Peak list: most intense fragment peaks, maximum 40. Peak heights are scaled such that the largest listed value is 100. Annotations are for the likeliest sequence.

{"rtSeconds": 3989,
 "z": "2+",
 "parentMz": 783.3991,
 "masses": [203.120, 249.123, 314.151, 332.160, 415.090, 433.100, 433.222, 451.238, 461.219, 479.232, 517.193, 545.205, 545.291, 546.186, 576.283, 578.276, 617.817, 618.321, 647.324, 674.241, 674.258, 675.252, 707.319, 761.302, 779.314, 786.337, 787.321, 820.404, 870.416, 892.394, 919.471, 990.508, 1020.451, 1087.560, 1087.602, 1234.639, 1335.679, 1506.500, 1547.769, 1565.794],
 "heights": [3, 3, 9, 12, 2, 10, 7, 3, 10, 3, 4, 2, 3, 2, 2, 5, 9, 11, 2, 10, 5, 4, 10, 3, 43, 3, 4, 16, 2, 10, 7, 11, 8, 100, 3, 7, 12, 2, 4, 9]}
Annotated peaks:
mz,ion
203.120,a2
249.123,TF internal
314.151,b3-18
332.160,b3
451.238,y9-18(2+)
461.219,b4-18
479.232,b4
576.283,b5
578.276,y6
617.817,y12(2+)
618.321,y12(2+) M+1
647.324,b6
707.319,y7
820.404,y8
919.471,y9
990.508,y10
1087.560,y11
1234.639,y12
1335.679,y13
1565.794,precursor
First choice: MVTFPAVIESGSEAK
Conf.: very strong, 99%
PTMs: none
Formula: C69H112N16O23S
Calculated mass: 1564.7807 Da
Intensity explained: 65%
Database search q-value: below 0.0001

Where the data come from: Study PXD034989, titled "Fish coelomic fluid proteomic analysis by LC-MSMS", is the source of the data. Proteins were digested with trypsin. Data acquired on timsTOF Pro.